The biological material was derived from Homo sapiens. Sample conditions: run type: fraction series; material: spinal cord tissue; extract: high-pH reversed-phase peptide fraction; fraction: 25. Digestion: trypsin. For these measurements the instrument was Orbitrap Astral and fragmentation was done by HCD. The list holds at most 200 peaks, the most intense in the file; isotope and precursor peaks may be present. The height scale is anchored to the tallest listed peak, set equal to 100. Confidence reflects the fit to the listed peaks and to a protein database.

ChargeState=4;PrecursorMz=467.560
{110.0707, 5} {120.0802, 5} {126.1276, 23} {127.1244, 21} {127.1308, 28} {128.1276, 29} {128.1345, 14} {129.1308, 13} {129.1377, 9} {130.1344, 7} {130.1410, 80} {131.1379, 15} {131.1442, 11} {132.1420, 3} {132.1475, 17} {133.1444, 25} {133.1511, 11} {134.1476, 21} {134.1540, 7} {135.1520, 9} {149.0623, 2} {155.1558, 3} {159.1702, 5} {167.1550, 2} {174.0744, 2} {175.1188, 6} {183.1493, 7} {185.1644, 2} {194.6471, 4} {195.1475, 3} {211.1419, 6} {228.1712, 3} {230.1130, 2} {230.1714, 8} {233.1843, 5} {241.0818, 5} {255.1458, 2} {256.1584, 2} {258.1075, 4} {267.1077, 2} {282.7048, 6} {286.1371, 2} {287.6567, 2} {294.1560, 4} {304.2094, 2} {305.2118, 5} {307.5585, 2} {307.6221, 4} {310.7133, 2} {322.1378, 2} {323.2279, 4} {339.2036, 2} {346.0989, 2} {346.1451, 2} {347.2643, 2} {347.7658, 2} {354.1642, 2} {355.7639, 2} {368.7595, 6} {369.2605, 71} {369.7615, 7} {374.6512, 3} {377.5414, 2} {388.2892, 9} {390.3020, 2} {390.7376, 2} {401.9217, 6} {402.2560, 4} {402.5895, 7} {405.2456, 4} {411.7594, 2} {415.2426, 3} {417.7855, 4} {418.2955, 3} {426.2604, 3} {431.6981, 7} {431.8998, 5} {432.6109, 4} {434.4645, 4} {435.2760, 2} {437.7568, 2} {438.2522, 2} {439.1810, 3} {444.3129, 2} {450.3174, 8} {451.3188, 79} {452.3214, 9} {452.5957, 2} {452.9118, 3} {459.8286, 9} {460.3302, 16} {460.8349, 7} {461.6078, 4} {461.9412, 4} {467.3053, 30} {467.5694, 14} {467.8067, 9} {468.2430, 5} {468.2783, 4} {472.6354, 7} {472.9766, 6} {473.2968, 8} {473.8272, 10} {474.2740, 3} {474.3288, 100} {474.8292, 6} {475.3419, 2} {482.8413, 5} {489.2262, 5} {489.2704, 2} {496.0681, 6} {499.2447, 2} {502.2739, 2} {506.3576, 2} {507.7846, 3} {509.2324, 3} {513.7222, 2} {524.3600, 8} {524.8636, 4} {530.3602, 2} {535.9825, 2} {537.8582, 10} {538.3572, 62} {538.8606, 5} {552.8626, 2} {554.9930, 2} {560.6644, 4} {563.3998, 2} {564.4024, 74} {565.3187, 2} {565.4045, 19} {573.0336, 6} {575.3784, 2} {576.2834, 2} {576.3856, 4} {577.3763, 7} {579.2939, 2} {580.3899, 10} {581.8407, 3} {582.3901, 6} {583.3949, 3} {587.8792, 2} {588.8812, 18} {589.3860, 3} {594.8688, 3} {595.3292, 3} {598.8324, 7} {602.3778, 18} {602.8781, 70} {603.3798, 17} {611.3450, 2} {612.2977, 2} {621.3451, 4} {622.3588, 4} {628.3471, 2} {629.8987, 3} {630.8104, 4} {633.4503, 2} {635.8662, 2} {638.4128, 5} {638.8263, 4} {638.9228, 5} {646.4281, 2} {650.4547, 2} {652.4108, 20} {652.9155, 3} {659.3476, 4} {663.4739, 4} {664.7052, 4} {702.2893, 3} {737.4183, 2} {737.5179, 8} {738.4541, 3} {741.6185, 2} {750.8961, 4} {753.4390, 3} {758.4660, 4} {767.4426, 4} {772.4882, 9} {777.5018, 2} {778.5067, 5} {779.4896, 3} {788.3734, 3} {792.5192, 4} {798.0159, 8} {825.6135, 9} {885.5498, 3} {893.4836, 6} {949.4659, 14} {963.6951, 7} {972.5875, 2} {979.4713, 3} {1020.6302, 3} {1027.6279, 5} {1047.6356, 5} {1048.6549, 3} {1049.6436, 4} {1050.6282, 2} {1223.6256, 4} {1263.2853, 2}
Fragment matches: y1 at 451.3188; y2 at 564.4024; y2++ at 282.7048; y3 at 663.4739; y4 at 792.5192; b1 at 737.5179; b1++ at 369.2605; b2++ at 417.7855; b3++ at 474.3288; b4++ at 538.3572; b5++ at 602.8781; b6++ at 652.4108; internal PI-CO at 183.1493; internal PI at 211.1419; internal QE-CO at 230.1130; internal QE at 258.1075; internal PIQ at 339.2036; internal PIQE at 468.2430; intact tag at 305.2118; tag reporter at 126.1276; tag reporter at 127.1244; tag reporter at 127.1308; tag reporter at 128.1276; tag reporter at 128.1345; tag reporter at 129.1308; tag reporter at 129.1377; tag reporter at 130.1344; tag reporter at 130.1410; tag reporter at 131.1379; tag reporter at 131.1442; tag reporter at 132.1420; tag reporter at 132.1475; tag reporter at 133.1444; tag reporter at 133.1511; tag reporter at 134.1476; tag reporter at 134.1540; tag reporter at 135.1520; b1++ isotope at 369.7615; y1 isotope at 452.3214; b3++ isotope at 474.8292; b4++ isotope at 538.8606; y2 isotope at 565.4045; b5++ isotope at 603.3798; b6++ isotope at 652.9155
Best candidate: [+304.2071]-K[+304.2071]PIQEVLK[+304.2071] (0.99)
Formula: C68[13C]21H154N14[15N]6O21 | Calculated mass: 1866.2124 Da | Cleavages seen: 7 of 7